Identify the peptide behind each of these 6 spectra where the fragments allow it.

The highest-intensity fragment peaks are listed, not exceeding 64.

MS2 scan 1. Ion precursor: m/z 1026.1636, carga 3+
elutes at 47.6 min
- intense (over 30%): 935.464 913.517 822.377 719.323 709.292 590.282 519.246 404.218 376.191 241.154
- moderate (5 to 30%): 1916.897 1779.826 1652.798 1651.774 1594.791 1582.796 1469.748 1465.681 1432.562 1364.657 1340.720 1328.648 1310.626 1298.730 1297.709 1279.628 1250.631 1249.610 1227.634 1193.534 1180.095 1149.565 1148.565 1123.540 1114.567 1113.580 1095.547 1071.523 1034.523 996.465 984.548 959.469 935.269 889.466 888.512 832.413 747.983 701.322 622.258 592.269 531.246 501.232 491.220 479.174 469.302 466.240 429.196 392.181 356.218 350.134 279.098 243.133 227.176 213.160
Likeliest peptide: (fo)-VLYDAEISQIHQSVTDTNVILSMDNSR 90%
Modifications: formylation on the N-terminus; Share of listed intensity explained: 68%; Bond coverage: 20 of 26
Annotated peaks:
* 376.191 = y3
* 491.220 = y4
* 622.258 = y5
* 709.292 = y6
* 822.377 = y7
* 935.464 = y8
* 1034.523 = y9
* 1148.565 = y10
* 1249.610 = y11
* 1364.657 = y12
* 1465.681 = y13
* 1651.774 = y15
* 1779.826 = y16
* 1916.897 = y17
* 1279.628 = y23++
* 241.154 = b2
* 404.218 = b3
* 519.246 = b4
* 590.282 = b5
* 719.323 = b6
* 832.413 = b7
* 1071.523 = b19++
* 1328.648 = y24-NH3++
* 501.232 = b4-H2O
* 701.322 = b6-H2O
* 1594.791 = b14-NH3
* 213.160 = a2
* 227.176 = internal IL
* 243.133 = internal EI
* 279.098 = internal YD
* 350.134 = internal YDA
* 392.181 = internal LYD
* 429.196 = internal DAEI
* 466.240 = internal SQIH
* 479.174 = internal YDAE
* 1149.565 = y10 isotope

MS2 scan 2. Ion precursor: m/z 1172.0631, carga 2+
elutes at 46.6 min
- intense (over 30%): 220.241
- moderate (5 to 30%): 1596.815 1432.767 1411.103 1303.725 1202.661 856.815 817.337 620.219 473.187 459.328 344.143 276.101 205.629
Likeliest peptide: (fo)-SDLEM(ox)QYETLQEELMALKK 35%; S(fo)DLEM(ox)QYETLQEELMALKK 5%
The peaks do not settle the modification site.
Annotated peaks for the first candidate:
* 459.328 = y4
* 1303.725 = y11
* 1432.767 = y12
* 344.143 = b3
* 473.187 = b4
* 620.219 = b5

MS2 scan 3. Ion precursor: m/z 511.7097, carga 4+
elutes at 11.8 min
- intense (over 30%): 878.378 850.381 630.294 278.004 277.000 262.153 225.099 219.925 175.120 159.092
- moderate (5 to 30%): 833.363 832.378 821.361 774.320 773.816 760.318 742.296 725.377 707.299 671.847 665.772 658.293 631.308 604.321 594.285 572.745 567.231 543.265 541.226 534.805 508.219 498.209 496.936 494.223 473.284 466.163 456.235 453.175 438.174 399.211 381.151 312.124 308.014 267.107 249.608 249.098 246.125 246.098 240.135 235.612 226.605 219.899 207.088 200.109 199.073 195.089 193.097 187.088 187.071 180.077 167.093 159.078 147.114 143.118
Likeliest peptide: HSSWSEGEEHGYS(fo)SGHSR 85%
Modifications: formylation on S13; Share of listed intensity explained: 37%; Bond coverage: 13 of 17
Annotated peaks:
* 175.120 = y1
* 262.153 = y2
* 399.211 = y3
* 200.109 = y3++
* 456.235 = y4
* 543.265 = y5
* 658.293 = y6
* 821.361 = y7
* 878.378 = y8
* 508.219 = y9++
* 572.745 = y10++
* 665.772 = y12++
* 773.816 = y14++
* 225.099 = b2
* 498.209 = b4
* 249.608 = b4++
* 207.088 = b2-H2O
* 567.231 = b5-H2O
* 453.175 = internal GEEH
* 159.092 = immonium W
* 774.320 = y14++ isotope

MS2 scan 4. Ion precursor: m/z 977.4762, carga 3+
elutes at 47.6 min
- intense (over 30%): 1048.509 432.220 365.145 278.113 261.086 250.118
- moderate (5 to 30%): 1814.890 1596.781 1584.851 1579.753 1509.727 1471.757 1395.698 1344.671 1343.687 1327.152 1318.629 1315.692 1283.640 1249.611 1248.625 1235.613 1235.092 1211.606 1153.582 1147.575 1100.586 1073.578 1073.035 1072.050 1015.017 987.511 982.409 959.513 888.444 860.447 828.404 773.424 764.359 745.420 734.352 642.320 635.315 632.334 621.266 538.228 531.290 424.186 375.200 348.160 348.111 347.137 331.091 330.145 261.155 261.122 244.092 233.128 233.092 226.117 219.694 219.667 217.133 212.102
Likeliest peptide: NYSPYYNTIDDLKDQIVDLT(fo)VGNNK 25%
Annotated peaks:
* 261.155 = y2
* 375.200 = y3
* 432.220 = y4
* 531.290 = y5
* 773.424 = y7
* 888.444 = y8
* 987.511 = y9
* 1100.586 = y10
* 1343.687 = y12
* 1471.757 = y13
* 1584.851 = y14
* 1814.890 = y16
* 1015.017 = y18++
* 1072.050 = y19++
* 1153.582 = y20++
* 1235.092 = y21++
* 1283.640 = y22++
* 1327.152 = y23++
* 278.113 = b2
* 365.145 = b3
* 642.320 = y6-H2O
* 1211.606 = y11-NH3
* 1318.629 = y23-NH3++
* 261.086 = b2-NH3
* 347.137 = b3-H2O
* 250.118 = a2
* 233.128 = internal PY-CO
* 244.092 = internal DQ
* 261.122 = internal PY
* 424.186 = internal PYY
* 538.228 = internal PYYN

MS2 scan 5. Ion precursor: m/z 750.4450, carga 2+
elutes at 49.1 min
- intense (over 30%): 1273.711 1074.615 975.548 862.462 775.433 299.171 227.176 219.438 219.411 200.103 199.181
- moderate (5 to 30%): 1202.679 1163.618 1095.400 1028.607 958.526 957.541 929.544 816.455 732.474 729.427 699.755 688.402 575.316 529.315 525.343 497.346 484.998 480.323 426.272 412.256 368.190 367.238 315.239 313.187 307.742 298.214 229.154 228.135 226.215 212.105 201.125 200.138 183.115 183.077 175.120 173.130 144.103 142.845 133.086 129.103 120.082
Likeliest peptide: LIAQVISSLT(fo)ASLR 45%; LIAQVISSLTAS(fo)LR 45%
The peaks do not settle the modification site.
Annotated peaks for the first candidate:
* 175.120 = y1
* 575.316 = y5
* 688.402 = y6
* 775.433 = y7
* 862.462 = y8
* 975.548 = y9
* 1074.615 = y10
* 1202.679 = y11
* 1273.711 = y12
* 227.176 = b2
* 298.214 = b3
* 426.272 = b4
* 525.343 = b5
* 957.541 = y9-H2O
* 958.526 = y9-NH3
* 199.181 = a2
* 497.346 = a5
* 173.130 = internal IS-CO
* 183.115 = internal IS-H2O
* 200.103 = internal AQ
* 200.138 = internal QV-CO
* 201.125 = internal IS
* 228.135 = internal QV
* 299.171 = internal AQV
* 313.187 = internal IAQ
* 412.256 = internal IAQV

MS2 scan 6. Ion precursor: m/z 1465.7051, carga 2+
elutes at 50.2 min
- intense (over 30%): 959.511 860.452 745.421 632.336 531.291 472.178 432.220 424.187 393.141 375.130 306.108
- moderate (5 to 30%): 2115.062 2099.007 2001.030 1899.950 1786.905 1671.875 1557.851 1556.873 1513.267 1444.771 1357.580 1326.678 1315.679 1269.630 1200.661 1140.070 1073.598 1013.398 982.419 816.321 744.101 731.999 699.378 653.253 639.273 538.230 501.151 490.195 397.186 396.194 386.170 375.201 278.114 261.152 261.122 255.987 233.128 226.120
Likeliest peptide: (fo)-NYSPYYNTIDDLKDQIVDLTVGNNK 85%
Modifications: formylation on the N-terminus; Share of listed intensity explained: 79%; Bond coverage: 19 of 24
Annotated peaks:
* 261.152 = y2
* 375.201 = y3
* 432.220 = y4
* 531.291 = y5
* 632.336 = y6
* 745.421 = y7
* 860.452 = y8
* 959.511 = y9
* 1200.661 = y11
* 1315.679 = y12
* 1556.873 = y14
* 1671.875 = y15
* 1786.905 = y16
* 2001.030 = y18
* 2115.062 = y19
* 1269.630 = y22++
* 306.108 = b2
* 393.141 = b3
* 490.195 = b4
* 653.253 = b5
* 816.321 = b6
* 375.130 = b3-H2O
* 472.178 = b4-H2O
* 1013.398 = b8-H2O
* 278.114 = a2
* 233.128 = internal PY-CO
* 261.122 = internal PY
* 424.187 = internal PYY
* 538.230 = internal PYYN
* 639.273 = internal PYYNT

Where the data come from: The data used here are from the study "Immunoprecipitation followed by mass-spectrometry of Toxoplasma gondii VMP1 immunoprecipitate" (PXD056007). Taxonomy: Toxoplasma gondii RH. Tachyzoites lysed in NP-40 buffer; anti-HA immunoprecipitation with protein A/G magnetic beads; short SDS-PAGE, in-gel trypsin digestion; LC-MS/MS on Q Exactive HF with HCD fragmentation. Protease: trypsin. Fragmentation by HCD; spectra measured on Q Exactive HF.